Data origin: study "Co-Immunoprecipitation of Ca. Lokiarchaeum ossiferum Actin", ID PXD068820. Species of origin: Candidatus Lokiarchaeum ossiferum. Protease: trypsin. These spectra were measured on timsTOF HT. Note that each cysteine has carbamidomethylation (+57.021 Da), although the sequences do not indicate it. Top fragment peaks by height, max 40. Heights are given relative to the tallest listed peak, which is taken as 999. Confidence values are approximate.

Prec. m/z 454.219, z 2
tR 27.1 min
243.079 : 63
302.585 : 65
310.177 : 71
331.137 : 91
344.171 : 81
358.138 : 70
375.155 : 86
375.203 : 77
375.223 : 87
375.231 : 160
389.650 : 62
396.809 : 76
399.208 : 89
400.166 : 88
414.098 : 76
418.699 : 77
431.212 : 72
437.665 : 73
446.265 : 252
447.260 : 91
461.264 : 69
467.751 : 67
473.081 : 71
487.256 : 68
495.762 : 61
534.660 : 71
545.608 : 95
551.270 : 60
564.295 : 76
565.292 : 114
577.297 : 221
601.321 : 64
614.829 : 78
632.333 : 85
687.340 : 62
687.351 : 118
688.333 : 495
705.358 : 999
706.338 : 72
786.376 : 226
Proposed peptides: {"AMQMAIDK": 0.99}
Modified residues: none
Calculated mass: 906.4303 Da
Bonds covered: 5 of 7
Taxon: Candidatus Lokiarchaeum
Order taken from the database: I6-K8
Peak assignments:
mz,ion
331.137,b3
344.171,y6-H2O 2+
375.223,y3
418.699,y7 2+
446.265,y4
577.297,y5
687.351,y6-H2O
688.333,y6-NH3
705.358,y6